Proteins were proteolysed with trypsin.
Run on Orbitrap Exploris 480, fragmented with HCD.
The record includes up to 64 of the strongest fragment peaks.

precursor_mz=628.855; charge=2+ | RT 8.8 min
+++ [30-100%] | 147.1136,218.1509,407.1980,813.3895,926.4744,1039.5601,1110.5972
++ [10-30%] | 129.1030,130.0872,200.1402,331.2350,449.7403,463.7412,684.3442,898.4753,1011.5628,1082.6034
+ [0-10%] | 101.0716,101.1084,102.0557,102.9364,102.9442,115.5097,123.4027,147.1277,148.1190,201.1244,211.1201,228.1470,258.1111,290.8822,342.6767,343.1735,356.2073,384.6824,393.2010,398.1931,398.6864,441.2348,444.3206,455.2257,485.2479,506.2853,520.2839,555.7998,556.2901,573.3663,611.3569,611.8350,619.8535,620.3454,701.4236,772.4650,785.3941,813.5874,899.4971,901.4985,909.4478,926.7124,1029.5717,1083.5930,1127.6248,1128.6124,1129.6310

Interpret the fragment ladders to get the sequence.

The neutral mass calculated from the precursor m/z 628.855 and charge 2+ is 1255.695 Da.

Reading the y ions from the C-terminus, with water plus a proton (19.018) as the start:
y1 147.1136: +128.0958 = K
y2 218.1509: +71.0373 = A
y3 331.2350: +113.0841 = L/I
y4 444.3206: +113.0856 = L/I
y5 573.3663: +129.0457 = E
y6 701.4236: +128.0573 = Q
y7 772.4650: +71.0414 = A
y8 901.4985: +129.0335 = E
y9 1029.5717: +128.0732 = Q
End of the y ladder to MH+: 227.13 = possibly A + R, or L/I + N, or Q + V

Reading from the N-terminal end, the b series starts at a proton (1.007):
b2 228.1470: +227.1397 = possibly A + R, or L/I + N, or Q + V
b3 356.2073: +128.0603 = Q
b4 485.2479: +129.0406 = E
b5 556.2901: +71.0422 = A
b6 684.3442: +128.0541 = Q
b7 813.3895: +129.0453 = E
b8 926.4744: +113.0849 = L/I
b9 1039.5601: +113.0857 = L/I
b10 1110.5972: +71.0371 = A
Subtract the last b ion from the whole peptide (MH+, less water): 128.09 = K

Combined: {227.1397}QEAQELLAK. These steps give only the mass of each gap. Any L could be I.

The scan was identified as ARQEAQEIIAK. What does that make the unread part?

227.1397 = AR (calculated 227.138)
The whole peptide comes to 1255.688 Da, against 1255.695 measured.

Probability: 0.99
Fragment matches: 147.1136 y1 | 218.1509 y2 | 331.2350 y3 | 444.3206 y4 | 573.3663 y5 | 701.4236 y6 | 772.4650 y7 | 901.4985 y8 | 1029.5717 y9 | 228.1470 b2 | 356.2073 b3 | 485.2479 b4 | 556.2901 b5 | 684.3442 b6 | 342.6767 b6++ | 813.3895 b7 | 407.1980 b7++ | 926.4744 b8 | 463.7412 b8++ | 1039.5601 b9 | 520.2839 b9++ | 1110.5972 b10 | 555.7998 b10++ | 129.1030 y1-H2O | 130.0872 y1-NH3 | 200.1402 y2-H2O | 201.1244 y2-NH3 | 506.2853 y9-H2O++ | 211.1201 b2-NH3 | 398.1931 b7-H2O++ | 398.6864 b7-NH3++ | 909.4478 b8-NH3 | 455.2257 b8-NH3++ | 785.3941 a7 | 898.4753 a8 | 1011.5628 a9 | 1082.6034 a10 | 619.8535 precursor-H2O++ | 620.3454 precursor-NH3++ | 258.1111 QE internal | 101.0716 imm(Q) | 101.1084 imm(K) | 102.0557 imm(E) | 148.1190 y1 M+1